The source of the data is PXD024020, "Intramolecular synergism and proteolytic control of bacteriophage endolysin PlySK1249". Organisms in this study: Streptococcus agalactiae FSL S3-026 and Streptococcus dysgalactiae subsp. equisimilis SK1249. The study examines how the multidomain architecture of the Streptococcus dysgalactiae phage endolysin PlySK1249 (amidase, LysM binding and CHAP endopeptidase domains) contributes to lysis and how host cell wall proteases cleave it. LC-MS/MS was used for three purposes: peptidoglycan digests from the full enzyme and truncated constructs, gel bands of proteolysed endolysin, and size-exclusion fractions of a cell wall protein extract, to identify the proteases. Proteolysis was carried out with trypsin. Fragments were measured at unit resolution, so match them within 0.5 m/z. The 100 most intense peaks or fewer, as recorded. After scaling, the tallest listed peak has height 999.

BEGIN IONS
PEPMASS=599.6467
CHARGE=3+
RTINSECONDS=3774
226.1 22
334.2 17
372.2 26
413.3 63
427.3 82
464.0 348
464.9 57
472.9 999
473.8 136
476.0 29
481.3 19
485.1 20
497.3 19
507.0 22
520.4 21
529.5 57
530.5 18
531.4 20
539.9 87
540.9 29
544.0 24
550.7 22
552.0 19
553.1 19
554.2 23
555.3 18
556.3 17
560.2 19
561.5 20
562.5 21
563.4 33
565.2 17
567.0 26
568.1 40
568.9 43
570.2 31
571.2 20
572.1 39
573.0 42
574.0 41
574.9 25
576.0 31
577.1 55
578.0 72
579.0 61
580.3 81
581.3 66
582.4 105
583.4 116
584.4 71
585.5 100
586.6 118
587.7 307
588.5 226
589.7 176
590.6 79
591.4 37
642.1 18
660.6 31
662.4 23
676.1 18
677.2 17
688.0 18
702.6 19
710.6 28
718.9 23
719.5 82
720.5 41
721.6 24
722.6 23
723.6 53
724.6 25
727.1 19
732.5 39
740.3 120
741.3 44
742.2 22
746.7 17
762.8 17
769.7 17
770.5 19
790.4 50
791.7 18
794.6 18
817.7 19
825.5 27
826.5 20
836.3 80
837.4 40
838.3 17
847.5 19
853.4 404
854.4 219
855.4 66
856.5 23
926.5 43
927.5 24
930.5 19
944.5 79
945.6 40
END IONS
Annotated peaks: 662.4 y6, 719.5 y7, 944.5 y9, 472.9 y9++, 586.6 y11++, 740.3 b5, 853.4 b6, 427.3 b6++, 539.9 b8++, 464.0 y9-H2O++, 720.5 y7 M+1, 741.3 b5 M+1, 854.4 b6 M+1, 945.6 y9 M+1
Sequence: WFYENIPQGTTVTIK [near certain, 99%]
Modified residues: none | Elemental formula: C85H125N19O24 | Calculated mass: 1795.9145 Da | Precursor error: +2.1 ppm | Explained intensity: 42% | Bond coverage: 5 of 14 | Protein's organism: Streptococcus agalactiae | Precursor neutral mass: 1795.918 Da